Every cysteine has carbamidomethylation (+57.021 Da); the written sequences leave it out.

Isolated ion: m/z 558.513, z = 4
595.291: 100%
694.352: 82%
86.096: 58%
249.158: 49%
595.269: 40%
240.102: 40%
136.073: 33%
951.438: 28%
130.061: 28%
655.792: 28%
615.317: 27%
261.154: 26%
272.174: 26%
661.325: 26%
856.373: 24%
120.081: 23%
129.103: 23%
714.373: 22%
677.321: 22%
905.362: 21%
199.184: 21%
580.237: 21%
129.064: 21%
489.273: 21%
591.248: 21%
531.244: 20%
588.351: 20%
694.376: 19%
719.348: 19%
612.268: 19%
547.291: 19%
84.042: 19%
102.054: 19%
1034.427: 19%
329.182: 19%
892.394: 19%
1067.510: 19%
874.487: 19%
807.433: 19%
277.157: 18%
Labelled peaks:
261.154 y2+ +NK
595.291 y5+ +GYN
694.352 y6+ +V
807.433 y7+ +I
277.157 b2+ +YL
856.373 b7+
655.792 b11++
129.103 y1-H2O+
677.321 y6-NH3+
249.158 a2+
86.096 imm. L/I
102.054 imm. E
136.073 imm. Y
Proposed peptides:
  YLTEHPDPNNENIVGYNNK [0.90]
Molecular formula: C97H143N27O34; Calculated monoisotopic mass: 2230.0291 Da; Taxon: Homo sapiens; Observed mass: 2230.023 Da

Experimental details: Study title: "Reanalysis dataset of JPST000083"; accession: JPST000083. The sample material stems from Homo sapiens. Deep proteome profiling of a human induced pluripotent stem cell line by single-shot LC-MS/MS on a two-meter monolithic silica C18 capillary column without prefractionation. there are no experimental groups. Conditions of this sample: strain: 414C2 induced pluripotent stem cell line; material: cells. Proteins were cut into peptides with trypsin. The peptides were measured on TripleTOF 5600.